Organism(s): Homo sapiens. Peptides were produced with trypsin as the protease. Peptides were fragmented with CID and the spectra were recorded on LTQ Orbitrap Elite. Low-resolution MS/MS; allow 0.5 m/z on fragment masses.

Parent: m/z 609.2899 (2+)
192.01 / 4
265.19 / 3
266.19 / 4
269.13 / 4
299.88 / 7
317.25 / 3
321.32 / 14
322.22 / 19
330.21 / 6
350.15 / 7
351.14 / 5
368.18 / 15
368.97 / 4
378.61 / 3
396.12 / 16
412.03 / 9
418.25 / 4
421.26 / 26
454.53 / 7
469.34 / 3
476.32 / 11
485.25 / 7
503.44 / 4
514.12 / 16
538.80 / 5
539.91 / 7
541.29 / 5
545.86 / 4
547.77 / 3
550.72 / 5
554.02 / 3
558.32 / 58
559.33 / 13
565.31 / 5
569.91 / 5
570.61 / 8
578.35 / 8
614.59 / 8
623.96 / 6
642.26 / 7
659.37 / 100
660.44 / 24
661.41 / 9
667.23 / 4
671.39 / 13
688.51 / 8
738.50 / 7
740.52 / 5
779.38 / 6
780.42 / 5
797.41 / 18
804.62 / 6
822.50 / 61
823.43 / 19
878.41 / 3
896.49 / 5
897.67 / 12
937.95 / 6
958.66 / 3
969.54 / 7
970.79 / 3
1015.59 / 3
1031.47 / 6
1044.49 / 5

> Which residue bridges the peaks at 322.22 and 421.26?
A gap of 99.04 fits valine (V), residue mass 99.07.

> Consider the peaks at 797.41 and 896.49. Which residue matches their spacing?
A residue mass of 99.07, that of valine (V), matches the observed gap of 99.08.

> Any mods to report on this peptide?
Affirmative: formylation on the N-terminus.

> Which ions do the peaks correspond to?
322.22  y2
421.26  y3
558.32  y4
659.37  y5
330.21  y5(2+)
822.50  y6
412.03  y6(2+)
969.54  y7
485.25  y7(2+)
514.12  y8(2+)
192.01  b1
396.12  b3
797.41  b6
896.49  b7
321.32  y5-18(2+)
476.32  y7-18(2+)
642.26  b5-18
779.38  b6-18
878.41  b7-18
368.18  a3
660.44  y5 13C
823.43  y6 13C

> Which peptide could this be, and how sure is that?
[Formyl]-YGFYTHVFR [0.90]

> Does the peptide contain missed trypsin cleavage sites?
Missed cleavages: none.

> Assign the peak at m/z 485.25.
What appears at m/z 485.25 is y7(2+), namely the last 7 residues (FYTHVFR), charge 2+.